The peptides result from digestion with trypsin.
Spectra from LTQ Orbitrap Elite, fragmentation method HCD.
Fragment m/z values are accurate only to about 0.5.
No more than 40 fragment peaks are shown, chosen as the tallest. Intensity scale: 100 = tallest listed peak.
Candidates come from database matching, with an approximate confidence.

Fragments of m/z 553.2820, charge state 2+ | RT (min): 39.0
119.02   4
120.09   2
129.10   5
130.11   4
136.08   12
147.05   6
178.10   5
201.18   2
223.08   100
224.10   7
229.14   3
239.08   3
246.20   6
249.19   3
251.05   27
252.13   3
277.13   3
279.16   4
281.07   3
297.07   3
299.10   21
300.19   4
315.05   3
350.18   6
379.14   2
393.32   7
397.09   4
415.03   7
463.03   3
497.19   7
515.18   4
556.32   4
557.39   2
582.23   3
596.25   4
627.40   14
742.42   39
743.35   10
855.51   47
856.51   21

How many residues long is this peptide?
9 residues in total.

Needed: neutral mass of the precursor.
Result 1104.549 Da; calc: (m/z − 1.00728) × 2.

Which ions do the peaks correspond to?
147.05 -> y1+ +K, 246.20 -> y2+ +V, 393.32 -> y3+ +F, 556.32 -> y4+ +Y, 627.40 -> y5+ +A, 742.42 -> y6+ +D, 855.51 -> y7+ +I, 251.05 -> b2+ +SY, 129.10 -> y1-H2O+, 229.14 -> y2-NH3+, 223.08 -> a2+, 136.08 -> Imm-Y, 743.35 -> y6+ M+1, 856.51 -> y7+ M+1

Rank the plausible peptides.
SYIDAYFVK
Chance of being right: 99%